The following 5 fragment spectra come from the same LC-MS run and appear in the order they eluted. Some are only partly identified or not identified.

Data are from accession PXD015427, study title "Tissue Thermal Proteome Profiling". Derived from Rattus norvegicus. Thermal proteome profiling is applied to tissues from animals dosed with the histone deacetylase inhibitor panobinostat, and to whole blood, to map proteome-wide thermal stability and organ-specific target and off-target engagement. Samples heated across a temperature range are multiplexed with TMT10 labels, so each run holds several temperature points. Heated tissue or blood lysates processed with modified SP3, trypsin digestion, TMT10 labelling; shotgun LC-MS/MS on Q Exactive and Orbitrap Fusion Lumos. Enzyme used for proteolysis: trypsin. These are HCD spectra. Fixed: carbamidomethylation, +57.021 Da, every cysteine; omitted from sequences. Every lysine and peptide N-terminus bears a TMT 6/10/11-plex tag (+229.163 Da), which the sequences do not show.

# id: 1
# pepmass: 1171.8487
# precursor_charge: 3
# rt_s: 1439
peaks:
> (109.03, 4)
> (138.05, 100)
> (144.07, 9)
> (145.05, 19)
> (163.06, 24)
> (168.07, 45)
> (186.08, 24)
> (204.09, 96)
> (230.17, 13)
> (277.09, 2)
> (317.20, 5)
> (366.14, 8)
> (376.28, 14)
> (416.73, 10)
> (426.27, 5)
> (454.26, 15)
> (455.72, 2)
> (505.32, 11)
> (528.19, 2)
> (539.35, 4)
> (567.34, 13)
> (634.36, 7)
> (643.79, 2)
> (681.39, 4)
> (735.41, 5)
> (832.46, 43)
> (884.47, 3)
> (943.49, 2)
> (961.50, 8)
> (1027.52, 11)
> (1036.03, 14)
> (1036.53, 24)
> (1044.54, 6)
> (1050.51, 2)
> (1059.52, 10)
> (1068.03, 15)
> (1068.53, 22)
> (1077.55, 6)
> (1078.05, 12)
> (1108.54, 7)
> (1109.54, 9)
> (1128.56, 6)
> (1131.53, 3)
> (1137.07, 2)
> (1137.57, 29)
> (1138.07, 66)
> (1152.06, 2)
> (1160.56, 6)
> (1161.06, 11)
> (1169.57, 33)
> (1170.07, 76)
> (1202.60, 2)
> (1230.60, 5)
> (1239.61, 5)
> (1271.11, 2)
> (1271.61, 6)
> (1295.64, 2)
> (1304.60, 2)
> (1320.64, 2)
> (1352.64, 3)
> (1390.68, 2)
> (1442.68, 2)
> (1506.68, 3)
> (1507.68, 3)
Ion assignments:
376.28 y1
505.32 y2
634.36 y3
735.41 y4
832.46 y5
416.73 y5 2+
961.50 y6
1108.54 y7
317.20 b1
454.26 b2
567.34 b3
681.39 b4
1027.52 b7
943.49 y6-H2O
1044.54 y7-CH4SO
1390.68 y10-CH4SO
455.72 b6-H2O 2+
643.79 b9-NH3 2+
426.27 a2
539.35 a3
138.05 HexNAc fragment oxonium
144.07 HexNAc fragment oxonium
168.07 HexNAc-2H2O oxonium
186.08 HexNAc-H2O oxonium
204.09 HexNAc oxonium
366.14 HexHexNAc oxonium
528.19 Hex2HexNAc oxonium
1068.03 Y0 2+
1169.57 Y1 2+
1271.11 Y2 2+
277.09 int(M(ox)E)
230.17 intact tag
1068.53 Y0 2+ isotope
1109.54 y7 isotope
1170.07 Y1 2+ isotope
1271.61 Y2 2+ isotope
ID: SHIN(HexNAc2Hex6)CSVM(ox)EPTEEK - fairly confident, 90%

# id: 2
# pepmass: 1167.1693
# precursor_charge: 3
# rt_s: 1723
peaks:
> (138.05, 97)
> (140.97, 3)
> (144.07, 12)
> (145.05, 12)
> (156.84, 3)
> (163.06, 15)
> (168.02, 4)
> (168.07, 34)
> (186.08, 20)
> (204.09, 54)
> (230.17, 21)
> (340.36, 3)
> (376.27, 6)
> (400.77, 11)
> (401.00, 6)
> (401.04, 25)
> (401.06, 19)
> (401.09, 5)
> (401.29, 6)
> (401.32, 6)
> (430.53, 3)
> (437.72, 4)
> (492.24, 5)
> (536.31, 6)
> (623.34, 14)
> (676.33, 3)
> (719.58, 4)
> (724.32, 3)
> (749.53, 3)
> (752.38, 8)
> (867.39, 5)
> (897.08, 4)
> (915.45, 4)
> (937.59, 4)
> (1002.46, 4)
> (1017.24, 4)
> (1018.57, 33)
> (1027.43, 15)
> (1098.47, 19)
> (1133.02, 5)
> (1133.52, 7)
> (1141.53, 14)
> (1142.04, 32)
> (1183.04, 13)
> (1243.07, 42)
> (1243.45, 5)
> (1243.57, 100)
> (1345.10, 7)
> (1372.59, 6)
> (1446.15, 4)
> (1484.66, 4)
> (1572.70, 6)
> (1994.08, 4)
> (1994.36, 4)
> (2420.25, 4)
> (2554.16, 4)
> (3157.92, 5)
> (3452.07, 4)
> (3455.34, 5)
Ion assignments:
376.27 y1
536.31 y2
623.34 y3
752.38 y4
867.39 y5
1027.43 y6
1098.47 y7
1484.66 y10
138.05 HexNAc fragment oxonium
144.07 HexNAc fragment oxonium
168.07 HexNAc-2H2O oxonium
186.08 HexNAc-H2O oxonium
204.09 HexNAc oxonium
1141.53 Y0 2+
1243.07 Y1 2+
230.17 intact tag
1142.04 Y0 2+ isotope
1243.57 Y1 2+ isotope
ID: N(HexNAc2Hex5)ETHSICLACDESCK selected as M+1 - fairly confident, 90%

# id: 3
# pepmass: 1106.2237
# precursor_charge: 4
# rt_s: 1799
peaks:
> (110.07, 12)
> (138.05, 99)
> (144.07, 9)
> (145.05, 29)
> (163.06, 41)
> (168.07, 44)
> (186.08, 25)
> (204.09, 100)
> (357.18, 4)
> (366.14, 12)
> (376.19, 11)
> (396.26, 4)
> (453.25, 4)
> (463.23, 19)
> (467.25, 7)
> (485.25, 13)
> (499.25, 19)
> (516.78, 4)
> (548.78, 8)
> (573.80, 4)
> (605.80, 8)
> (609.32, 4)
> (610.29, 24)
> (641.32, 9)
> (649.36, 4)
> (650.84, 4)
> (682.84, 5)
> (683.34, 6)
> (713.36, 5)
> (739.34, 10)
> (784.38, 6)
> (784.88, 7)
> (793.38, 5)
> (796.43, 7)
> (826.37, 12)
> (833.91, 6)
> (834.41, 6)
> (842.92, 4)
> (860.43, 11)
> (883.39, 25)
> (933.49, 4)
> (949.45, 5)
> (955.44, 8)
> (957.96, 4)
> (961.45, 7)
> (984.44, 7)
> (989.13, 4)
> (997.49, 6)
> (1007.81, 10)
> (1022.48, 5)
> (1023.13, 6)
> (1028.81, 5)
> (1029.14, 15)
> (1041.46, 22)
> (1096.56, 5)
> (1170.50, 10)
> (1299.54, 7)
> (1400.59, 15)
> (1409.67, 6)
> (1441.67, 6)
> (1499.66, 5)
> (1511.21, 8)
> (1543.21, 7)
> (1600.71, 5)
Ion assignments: none made
ID: unknown

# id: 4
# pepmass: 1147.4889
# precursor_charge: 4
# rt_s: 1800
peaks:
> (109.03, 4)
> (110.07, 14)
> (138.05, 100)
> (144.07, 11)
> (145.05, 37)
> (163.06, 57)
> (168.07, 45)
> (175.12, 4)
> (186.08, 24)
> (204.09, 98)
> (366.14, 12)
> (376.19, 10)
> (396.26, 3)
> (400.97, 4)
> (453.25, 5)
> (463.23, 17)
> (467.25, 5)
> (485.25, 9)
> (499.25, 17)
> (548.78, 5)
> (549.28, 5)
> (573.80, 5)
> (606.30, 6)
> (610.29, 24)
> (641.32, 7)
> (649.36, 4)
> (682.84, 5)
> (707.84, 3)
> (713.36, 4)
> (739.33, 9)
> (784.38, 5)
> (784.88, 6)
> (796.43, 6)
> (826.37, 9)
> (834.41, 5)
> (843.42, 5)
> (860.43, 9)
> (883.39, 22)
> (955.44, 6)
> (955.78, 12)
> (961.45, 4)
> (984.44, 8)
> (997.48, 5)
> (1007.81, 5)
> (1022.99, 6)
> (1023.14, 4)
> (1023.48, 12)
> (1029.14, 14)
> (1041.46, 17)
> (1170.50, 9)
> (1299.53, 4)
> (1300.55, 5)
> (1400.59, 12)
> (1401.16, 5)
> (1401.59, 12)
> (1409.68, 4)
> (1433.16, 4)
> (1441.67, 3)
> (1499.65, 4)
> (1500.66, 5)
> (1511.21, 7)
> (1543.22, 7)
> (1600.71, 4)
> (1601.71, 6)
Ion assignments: none made
ID: not identified

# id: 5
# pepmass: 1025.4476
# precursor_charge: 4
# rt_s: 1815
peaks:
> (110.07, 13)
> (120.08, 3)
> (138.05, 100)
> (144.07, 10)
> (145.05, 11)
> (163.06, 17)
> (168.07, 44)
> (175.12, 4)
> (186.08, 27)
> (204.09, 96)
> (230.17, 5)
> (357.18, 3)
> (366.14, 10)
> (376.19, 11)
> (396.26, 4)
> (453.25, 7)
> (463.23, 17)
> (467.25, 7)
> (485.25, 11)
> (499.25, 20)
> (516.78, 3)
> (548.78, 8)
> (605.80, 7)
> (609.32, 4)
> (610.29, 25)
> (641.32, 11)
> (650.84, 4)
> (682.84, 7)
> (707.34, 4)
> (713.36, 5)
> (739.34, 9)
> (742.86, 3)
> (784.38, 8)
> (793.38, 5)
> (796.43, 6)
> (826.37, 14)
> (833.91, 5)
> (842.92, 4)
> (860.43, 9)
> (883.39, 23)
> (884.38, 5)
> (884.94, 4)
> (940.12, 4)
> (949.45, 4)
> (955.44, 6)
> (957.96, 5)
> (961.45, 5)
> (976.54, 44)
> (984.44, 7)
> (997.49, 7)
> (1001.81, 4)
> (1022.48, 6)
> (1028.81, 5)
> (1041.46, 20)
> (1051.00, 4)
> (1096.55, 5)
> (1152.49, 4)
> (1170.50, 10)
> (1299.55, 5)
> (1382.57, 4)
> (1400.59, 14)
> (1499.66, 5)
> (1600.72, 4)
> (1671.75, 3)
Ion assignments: none made
ID: unassigned